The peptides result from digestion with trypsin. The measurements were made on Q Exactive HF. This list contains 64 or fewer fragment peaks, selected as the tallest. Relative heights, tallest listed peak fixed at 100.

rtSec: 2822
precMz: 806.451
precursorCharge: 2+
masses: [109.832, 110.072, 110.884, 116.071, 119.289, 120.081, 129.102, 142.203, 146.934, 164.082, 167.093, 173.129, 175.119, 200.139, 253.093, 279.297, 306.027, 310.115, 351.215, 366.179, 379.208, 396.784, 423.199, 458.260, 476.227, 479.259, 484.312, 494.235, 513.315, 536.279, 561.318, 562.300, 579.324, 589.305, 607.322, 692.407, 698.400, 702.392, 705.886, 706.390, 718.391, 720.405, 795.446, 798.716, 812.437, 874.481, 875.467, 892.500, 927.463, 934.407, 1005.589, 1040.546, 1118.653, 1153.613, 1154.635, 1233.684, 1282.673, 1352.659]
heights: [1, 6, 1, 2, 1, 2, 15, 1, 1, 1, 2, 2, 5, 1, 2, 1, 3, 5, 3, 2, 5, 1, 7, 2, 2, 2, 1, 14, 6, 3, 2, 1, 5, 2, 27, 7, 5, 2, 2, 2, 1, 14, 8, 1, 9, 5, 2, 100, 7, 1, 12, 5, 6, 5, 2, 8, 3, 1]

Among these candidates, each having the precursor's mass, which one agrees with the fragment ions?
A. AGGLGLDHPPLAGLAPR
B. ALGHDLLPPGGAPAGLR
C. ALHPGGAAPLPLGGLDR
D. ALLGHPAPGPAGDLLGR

B. b and y ions matched: 2 for A, 12 for B, 1 for C and 1 for D.

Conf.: firm
Annotation: 110.072 is immonium H, 175.119 is y1, 253.093 is HD internal, 310.115 is GHD internal, 351.215 is a4, 366.179 is HDL internal, 379.208 is b4, 423.199 is LGHD internal, 476.227 is b5-H2O, 479.259 is HDLL internal, 494.235 is b5, 513.315 is y5, 579.324 is a6, 589.305 is b6-H2O, 607.322 is b6, 692.407 is a7, 698.400 is y8, 702.392 is b7-H2O, 705.886 is y15-NH3²⁺, 706.390 is y15-NH3²⁺ iso1, 720.405 is b7, 795.446 is y9, 875.467 is y10-NH3, 892.500 is y10, 1005.589 is y11, 1118.653 is y12, 1233.684 is y13
Probable second peptide in the scan: TVKELLDGGANPLQR (2+), giving 458.260 is b4, 812.437 is y8, 927.463 is y9, 1040.546 is y10, 1282.673 is y12